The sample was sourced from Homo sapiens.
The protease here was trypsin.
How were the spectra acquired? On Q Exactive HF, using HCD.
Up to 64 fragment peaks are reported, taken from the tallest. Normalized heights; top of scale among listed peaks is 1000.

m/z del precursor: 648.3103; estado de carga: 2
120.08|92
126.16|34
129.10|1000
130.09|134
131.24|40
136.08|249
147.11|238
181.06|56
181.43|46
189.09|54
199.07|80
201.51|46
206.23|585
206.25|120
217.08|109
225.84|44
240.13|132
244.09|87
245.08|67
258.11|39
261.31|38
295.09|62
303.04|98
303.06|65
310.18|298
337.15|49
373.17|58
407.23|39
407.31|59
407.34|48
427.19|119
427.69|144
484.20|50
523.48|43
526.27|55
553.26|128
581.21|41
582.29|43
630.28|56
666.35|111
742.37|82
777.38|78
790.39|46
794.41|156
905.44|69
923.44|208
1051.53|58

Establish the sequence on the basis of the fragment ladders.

Precursor m/z 648.3103 at 2+ works out to 1294.606 Da neutral mass.

y series, read from the C-terminus, starting from water plus a proton (19.018):
y1 147.11: +128.09 = K
y2 310.18: +163.07 = Y
y4 553.26: +243.08 = possibly D + Q, or E + N
y5 666.35: +113.09 = L/I
y6 794.41: +128.06 = Q
y7 923.44: +129.03 = E
Beyond the last y ion, up to the whole peptide (MH+): 372.17 = a mass that would fit W + W

The b ions, taken from the N-terminus, build up from a proton (1.007):
b2 245.08: +244.07 = possibly D + E, or M(+15.99) + P
b3 373.17: +128.09 = K

Together the steps give (244.07 Da)KEQL(243.08 Da)YK, with each open stretch written as its mass. Mass does not tell L from I, so L stands for either.

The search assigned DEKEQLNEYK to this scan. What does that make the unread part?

244.07 = DE (calculated 244.070)
243.08 = NE (calculated 243.086)
Whole peptide: calculated 1294.604 Da, measured 1294.606.

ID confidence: 99%
Annotation:
ion	m/z
y1-18	129.10
y2	310.18
immonium Y	136.08
y1	147.11
y7	923.44
y6	794.41
y1-17	130.09
y4	553.26
y5	666.35
a2	217.08
y6-17	777.38
y7-18	905.44
b2	245.08
b3	373.17
y8^2	526.27
b4-18	484.20